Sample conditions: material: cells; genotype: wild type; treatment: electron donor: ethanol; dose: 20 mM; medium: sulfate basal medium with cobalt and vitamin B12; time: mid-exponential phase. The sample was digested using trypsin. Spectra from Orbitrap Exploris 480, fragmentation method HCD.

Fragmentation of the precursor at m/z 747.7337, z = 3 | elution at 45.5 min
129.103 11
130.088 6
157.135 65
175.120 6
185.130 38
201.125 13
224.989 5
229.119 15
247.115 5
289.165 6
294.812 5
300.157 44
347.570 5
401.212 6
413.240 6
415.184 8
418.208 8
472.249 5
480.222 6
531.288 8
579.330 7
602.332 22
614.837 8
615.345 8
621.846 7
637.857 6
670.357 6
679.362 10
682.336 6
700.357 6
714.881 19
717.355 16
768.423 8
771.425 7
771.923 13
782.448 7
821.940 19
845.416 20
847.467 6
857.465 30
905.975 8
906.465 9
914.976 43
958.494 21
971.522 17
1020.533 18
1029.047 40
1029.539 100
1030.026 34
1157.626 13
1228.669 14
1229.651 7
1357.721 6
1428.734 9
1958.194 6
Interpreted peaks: 175.120 = y1 +R | 289.165 = y2 +N | 418.208 = y3 +E | 531.288 = y4 +I | 602.332 = y5 +A | 717.355 = y6 +D | 845.416 = y7 +Q | 958.494 = y8 +I | 1029.539 = y9 +A | 1157.626 = y10 +K | 579.330 = y10(2+) | 1228.669 = y11 +A | 614.837 = y11(2+) | 1357.721 = y12 +E | 679.362 = y12(2+) | 1428.734 = y13 +A | 714.881 = y13(2+) | 771.425 = y14(2+) +L | 821.940 = y15(2+) +T | 857.465 = y16(2+) +A | 914.976 = y17(2+) +D | 971.522 = y18(2+) +L | 1029.047 = y19(2+) +D | 185.130 = b2 +AL | 300.157 = b3 +D | 413.240 = b4 +L | 700.357 = b7 +DAT | 670.357 = y12-18(2+) | 905.975 = y17-18(2+) | 906.465 = y17-17(2+) | 1020.533 = y19-17(2+) | 682.336 = b7-18 | 157.135 = a2 | 201.125 = int(LD-28) | 229.119 = int(LD) | 415.184 = int(DLDA) | 771.923 = y14(2+) iso1
Matches:
1) ALDLDATLAEAKAIQDAIENR (0.99)
Modified residues: none | Elemental formula: C95H161N27O35 | Monoisotopic mass: 2240.1648 Da | Mass error: +6.4 ppm | Cleavages seen: 19 of 20 | Protein: Uncharacterized protein (C3Y92_03600, A0A4P6HHW1) | Position in protein: 261-281 | Order not shown by the fragments: A1-L2